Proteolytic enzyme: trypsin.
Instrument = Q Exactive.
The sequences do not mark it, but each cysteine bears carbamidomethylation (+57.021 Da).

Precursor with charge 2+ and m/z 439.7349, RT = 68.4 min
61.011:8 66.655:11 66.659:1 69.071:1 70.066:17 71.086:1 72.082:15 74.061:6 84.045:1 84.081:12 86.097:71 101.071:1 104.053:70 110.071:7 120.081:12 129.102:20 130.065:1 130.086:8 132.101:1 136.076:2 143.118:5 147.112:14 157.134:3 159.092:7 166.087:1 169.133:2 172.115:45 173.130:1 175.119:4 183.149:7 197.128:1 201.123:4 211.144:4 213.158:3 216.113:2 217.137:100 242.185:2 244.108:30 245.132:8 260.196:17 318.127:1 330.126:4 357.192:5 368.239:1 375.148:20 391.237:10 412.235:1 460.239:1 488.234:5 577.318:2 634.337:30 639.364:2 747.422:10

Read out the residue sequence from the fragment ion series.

The precursor appears at m/z 439.7349 with charge 2+; its neutral mass is 877.455 Da.

y series, C-terminal residue first, counted from water plus a proton (19.018):
y1 147.112: +128.094 = K
y2 260.196: +113.084 = L/I
y3 391.237: +131.041 = M
y4 577.318: +186.081 = W
y5 634.337: +57.019 = G
y6 747.422: +113.085 = L/I
From the final y ion to the whole peptide (MH+): 131.04 = M

b ladder, read from the N-terminal end, beginning with a proton (1.007):
b2 245.132: +244.125 = a gap, perhaps F + P, or L/I + M
b4 488.234: +243.102 = a gap, perhaps D + K, or D + Q, or E + N, or G + W
(MH+ - H2O) less the final b ion: 372.22 = a gap of unknown composition

Spectrum assigned to MIGWMLK (calc. 877.455 Da). The masses do not tell L from I, so that choice is not read from the ladders.

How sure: 99%
Matched peaks:
84.08: K-NH3 immonium
86.10: L/I immonium
104.05: M immonium
129.10: y1-H2O
130.09: y1-NH3
147.11: y1
159.09: W immonium
216.11: int GW-CO
217.14: a2
242.19: y2-H2O
244.11: int GW
245.13: b2
260.20: y2
318.13: int WM
357.19: int IGW
375.15: int GWM
391.24: y3
460.24: a4
488.23: b4
577.32: y4
634.34: y5
747.42: y6